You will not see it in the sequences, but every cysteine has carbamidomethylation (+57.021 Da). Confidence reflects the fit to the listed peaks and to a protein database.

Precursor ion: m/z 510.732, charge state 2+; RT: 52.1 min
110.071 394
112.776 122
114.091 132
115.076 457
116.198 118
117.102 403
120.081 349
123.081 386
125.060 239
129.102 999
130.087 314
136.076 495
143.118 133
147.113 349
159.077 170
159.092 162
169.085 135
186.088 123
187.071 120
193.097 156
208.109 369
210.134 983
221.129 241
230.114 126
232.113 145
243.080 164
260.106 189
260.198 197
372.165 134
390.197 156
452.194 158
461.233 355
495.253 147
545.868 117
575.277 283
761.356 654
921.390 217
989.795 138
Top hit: VCWNAAGDK
Probability: 0.99
Mods: only the fixed ones
Molecular formula: C43H65N13O14S
Monoisotopic mass: 1019.4495 Da
Backbone bonds with an ion: 6 of 8
Species: Mus musculus
Precursor neutral mass: 1019.449 Da
Termini: one end was not made by the enzyme
Order not fixed by the main ion series: A6-D8
Fragment assignments: 147.113: y(1) | 390.197: y(4) | 461.233: y(5) | 575.277: y(6) | 761.356: y(7) | 921.390: y(8) | 260.106: b(2) | 129.102: y(1)-18 | 130.087: y(1)-17 | 452.194: y(8)-18^2 | 232.113: a(2) | 372.165: internal WNA | 159.092: immonium W

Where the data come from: Origin (species): Mus musculus. Sample conditions: strain: Flp-In T-REx 293; material: cells; genotype: TBLR1 knockout; treatment: bait: wild-type TBLR1-mCherry. Digestion was done with trypsin. The fragmentation method was HCD.